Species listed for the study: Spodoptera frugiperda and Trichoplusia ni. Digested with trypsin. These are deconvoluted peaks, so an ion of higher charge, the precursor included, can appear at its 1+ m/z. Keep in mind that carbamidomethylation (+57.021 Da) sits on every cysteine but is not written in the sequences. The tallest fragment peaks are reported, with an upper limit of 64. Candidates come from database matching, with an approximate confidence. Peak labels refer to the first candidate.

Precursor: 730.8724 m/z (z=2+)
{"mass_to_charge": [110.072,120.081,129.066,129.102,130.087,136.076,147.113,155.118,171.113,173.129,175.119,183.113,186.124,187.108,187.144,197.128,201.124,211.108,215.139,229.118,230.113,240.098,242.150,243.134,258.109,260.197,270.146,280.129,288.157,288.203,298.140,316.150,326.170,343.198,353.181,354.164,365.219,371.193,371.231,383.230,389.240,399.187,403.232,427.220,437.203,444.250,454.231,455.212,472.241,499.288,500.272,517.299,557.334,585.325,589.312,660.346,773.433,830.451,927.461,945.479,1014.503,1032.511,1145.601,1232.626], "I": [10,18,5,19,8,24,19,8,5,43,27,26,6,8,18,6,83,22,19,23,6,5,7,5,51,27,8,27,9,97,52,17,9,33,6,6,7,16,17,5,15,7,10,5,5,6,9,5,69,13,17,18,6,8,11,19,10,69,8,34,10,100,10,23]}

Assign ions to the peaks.
ion	m/z
internal GL	171.113
y_1	175.119
internal VS	187.108
a_2	201.124
b_2-H2O	211.108
b_2	229.118
internal GLA	242.150
a_3	288.157
y_2	288.203
b_3-H2O	298.140
b_3	316.150
y_3	403.232
y_4	589.312
y_5	660.346
y_6	773.433
y_7	830.451
y_8-H2O	927.461
y_8	945.479
y_9-H2O	1014.503
y_9	1032.511
y_10	1145.601
y_11	1232.626

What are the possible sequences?
1. EVSISN[+0.9840]GLAWDLR (confidence 0.99)

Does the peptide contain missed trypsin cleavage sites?
Zero.

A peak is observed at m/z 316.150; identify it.
m/z 316.150 is assigned as b_3, that is, the first 3 residues (EVS), charge 1+.

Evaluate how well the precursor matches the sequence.
The calculated m/z is 730.8726, so the error is -0.3 ppm.

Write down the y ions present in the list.
y1, y2, y3, y4, y5, y6, y7, y8, y9, y10 and y11.